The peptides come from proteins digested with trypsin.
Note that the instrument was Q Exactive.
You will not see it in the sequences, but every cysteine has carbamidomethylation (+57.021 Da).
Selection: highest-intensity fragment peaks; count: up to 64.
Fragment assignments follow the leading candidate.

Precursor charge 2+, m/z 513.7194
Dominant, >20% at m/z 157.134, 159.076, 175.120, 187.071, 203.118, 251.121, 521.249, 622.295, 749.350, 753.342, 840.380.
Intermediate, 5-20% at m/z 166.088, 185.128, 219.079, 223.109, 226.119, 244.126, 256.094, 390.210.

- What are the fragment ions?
  159.076 a(2)
175.120 y(1)
187.071 b(2)
219.079 int(SM)
256.094 b(3)-H2O
390.210 y(3)
521.249 y(4)
622.295 y(5)
753.342 y(6)
840.380 y(7)

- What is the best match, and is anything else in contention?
  GESMTMQSR (0.99)

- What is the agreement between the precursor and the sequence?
  Calc. m/z 513.7208, error -2.7 ppm.

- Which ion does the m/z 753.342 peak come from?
  What appears at m/z 753.342 is y(6), namely the last 6 residues (MTMQSR), charge 1+.